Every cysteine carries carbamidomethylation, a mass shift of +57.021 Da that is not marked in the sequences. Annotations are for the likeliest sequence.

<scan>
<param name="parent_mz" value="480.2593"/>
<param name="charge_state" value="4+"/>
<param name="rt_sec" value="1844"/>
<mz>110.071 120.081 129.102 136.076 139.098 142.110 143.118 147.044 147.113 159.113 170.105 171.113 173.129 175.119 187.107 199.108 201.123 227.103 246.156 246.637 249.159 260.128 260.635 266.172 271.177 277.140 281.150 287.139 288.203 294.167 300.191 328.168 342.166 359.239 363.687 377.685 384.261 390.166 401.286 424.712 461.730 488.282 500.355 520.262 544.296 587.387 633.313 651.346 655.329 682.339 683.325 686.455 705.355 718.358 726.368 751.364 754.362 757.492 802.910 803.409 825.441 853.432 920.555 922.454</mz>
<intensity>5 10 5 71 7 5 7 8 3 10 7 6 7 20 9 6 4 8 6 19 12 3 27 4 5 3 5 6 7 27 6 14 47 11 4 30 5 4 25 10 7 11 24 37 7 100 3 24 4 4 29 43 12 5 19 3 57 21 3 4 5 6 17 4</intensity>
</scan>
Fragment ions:
| m/z | ion |
|---|---|
| 175.119 | y1 |
| 288.203 | y2 |
| 359.239 | y3 |
| 682.339 | y12 2+ |
| 802.910 | y15 2+ |
| 201.123 | b2 |
| 271.177 | y2-NH3 |
| 173.129 | a2 |
| 110.071 | immonium H |
| 803.409 | y15 2+ isotope |
Assignment: LSLGLAGDTHQEVHTALR, probability 75%
Measured neutral mass: 1917.008 Da

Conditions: The protease used was trypsin. Mass spectrometer used: Q Exactive HF-X.